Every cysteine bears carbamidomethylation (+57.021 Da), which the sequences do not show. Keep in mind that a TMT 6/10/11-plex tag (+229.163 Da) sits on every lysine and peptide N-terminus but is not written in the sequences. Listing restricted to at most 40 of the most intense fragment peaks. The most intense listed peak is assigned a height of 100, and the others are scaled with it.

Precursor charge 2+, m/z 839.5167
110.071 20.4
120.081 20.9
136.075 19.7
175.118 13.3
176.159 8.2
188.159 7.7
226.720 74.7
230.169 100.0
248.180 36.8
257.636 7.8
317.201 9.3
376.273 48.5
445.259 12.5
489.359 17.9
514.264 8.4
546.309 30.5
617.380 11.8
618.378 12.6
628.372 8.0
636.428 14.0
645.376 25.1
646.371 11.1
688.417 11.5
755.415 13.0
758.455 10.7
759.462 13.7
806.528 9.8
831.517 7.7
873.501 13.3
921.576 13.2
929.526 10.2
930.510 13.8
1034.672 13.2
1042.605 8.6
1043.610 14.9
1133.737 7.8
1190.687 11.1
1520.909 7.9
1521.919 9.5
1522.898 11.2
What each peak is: 376.273 -> y1+; 489.359 -> y2+; 636.428 -> y3+; 806.528 -> y5+; 617.380 -> y9++; 317.201 -> b1+; 445.259 -> b3+; 546.309 -> b4+; 645.376 -> b5+; 758.455 -> b6+; 929.526 -> b8+; 1042.605 -> b9+; 120.081 -> F immonium; 230.169 -> intact tag; 646.371 -> b5+ isotope
Peptide call: SGATVINGLFLK
Conf.: 99%
Precursor mass error: -2.5 ppm
Intensity explained: 47%
Cleavages seen: 10 of 11
Protein match: Geranylgeranyl diphosphate reductase, chloroplastic (CHLP, Q9CA67)
Protein's organism: Arabidopsis thaliana
Precursor neutral mass: 1677.019 Da
Order not fixed by the main ion series: G2-A3

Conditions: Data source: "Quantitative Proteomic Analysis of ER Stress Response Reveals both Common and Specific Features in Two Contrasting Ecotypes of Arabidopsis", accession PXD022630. Species of origin: Arabidopsis thaliana. Recorded for this sample: material: whole seedlings. The proteins had been digested by trypsin. MS instrument: Q Exactive | fragmentation: HCD.